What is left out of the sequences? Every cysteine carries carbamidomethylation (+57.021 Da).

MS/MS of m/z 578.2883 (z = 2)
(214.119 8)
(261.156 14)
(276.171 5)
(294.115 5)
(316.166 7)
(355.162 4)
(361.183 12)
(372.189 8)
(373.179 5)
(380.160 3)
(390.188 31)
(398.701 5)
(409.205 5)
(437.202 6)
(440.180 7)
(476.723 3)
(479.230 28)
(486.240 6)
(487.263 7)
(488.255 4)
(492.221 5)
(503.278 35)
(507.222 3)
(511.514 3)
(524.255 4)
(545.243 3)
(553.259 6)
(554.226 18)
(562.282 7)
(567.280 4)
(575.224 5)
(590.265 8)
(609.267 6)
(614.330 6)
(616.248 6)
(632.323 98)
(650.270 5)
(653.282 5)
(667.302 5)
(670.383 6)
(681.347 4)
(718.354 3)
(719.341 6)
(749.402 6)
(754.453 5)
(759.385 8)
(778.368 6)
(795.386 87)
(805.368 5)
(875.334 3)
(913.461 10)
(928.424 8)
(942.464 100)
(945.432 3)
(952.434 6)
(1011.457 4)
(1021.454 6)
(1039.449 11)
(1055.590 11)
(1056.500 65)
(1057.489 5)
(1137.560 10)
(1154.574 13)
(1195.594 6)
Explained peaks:
261.156 → y2 +NK
503.278 → y4 +IE
632.323 → y5 +E
795.386 → y6 +Y
942.464 → y7 +F
1056.500 → y8 +N
214.119 → b2 +VN
361.183 → b3 +F
524.255 → b4 +Y
653.282 → b5 +E
372.189 → y3-H2O
373.179 → y3-NH3
778.368 → y6-NH3
507.222 → b4-NH3
440.180 → int(FYE)
554.226 → int(NFYE)
ID: VNFYEIENK (almost certain)
Theoretical neutral mass: 1154.5608 Da
Error: +1.1 ppm
Backbone bonds with an ion: 6 of 8
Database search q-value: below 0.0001
From protein: Nucleotidyl transferase (Fjoh_0349, A5FN27)
Location: 214-222
Organism: Flavobacterium johnsoniae
Measured neutral mass: 1154.562 Da
Residues the ladder does not order: I6-E7, N8-K9

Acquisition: The sample originates from Flavobacterium johnsoniae. Enzyme used for proteolysis: trypsin. Instrument: timsTOF Pro.